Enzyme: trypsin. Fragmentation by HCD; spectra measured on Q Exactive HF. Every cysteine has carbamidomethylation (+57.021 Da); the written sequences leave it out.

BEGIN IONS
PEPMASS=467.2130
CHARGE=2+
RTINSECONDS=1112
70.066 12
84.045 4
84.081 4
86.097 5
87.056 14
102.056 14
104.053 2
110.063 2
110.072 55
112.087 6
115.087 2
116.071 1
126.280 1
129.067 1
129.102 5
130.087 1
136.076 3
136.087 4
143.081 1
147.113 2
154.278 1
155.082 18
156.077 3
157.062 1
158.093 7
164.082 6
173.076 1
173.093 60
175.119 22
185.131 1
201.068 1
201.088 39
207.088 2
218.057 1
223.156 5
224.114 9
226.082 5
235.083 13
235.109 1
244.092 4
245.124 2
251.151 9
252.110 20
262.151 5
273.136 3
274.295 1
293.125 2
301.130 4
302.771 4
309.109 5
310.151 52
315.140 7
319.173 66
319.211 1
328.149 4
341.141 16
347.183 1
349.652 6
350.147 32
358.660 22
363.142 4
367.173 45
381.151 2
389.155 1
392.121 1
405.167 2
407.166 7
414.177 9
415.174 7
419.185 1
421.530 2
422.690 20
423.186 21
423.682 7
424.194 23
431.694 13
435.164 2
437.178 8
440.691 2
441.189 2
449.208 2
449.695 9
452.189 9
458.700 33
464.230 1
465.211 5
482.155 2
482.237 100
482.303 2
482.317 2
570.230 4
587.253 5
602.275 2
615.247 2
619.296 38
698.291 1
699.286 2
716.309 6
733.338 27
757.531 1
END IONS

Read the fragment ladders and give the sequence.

The precursor ion (m/z 467.2130, charge 2+) has a neutral mass of 932.411 Da.

y series, C-terminal residue first, counted from water plus a proton (19.018):
y1 175.119: +156.101 = R
y2 262.151: +87.032 = S
y3 319.173: +57.022 = G
y4 482.237: +163.064 = Y
y5 619.296: +137.059 = H
y6 733.338: +114.042 = N
Beyond the last y ion, up to the whole peptide (MH+): 200.08 = a gap, perhaps A + E

Stepping through the b ions from the N-terminus, beginning from a proton (1.007):
b2 201.088: +200.081 = a gap, perhaps A + E
b4 452.189: +251.101 = a gap, perhaps H + N
b5 615.247: +163.058 = Y
End of the b ladder to MH+ - H2O: 300.16 = a gap, left open

The steps fix [200.081]NHYGSR, where a mass stands for residues that they leave open.

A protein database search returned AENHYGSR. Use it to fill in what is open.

The gap of 200.081 is AE, calculated 200.080.
The peptide's calculated mass is 932.410 Da.

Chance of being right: 0.99
Peaks accounted for: 482.237 y4; 319.173 y3; 173.093 a2; 110.072 imm(H); 310.151 y5^2; 367.173 y6^2; 201.088 b2; 619.296 y5; 458.700 parent-17^2; 733.338 y6; 424.194 a4; 175.119 y1; 358.660 y6-17^2; 252.110 internal NH; 422.690 y7-18^2; 87.056 imm(N); 102.056 imm(E); 431.694 y7^2; 224.114 internal NH-28; 452.189 b4; 415.174 internal NHY; 158.093 y1-17; 112.087 imm(R-17); 716.309 y6-17; 587.253 a5; 262.151 y2; 465.211 y4-17; 226.082 internal EN-18; 84.045 imm(E-18); 301.130 internal HY; 363.142 internal ENH-18; 244.092 internal EN; 273.136 internal HY-28; 136.076 imm(Y); 435.164 b4-17; 615.247 b5; 245.124 y2-17; 381.151 internal ENH; 602.275 y5-17; 464.230 y4-18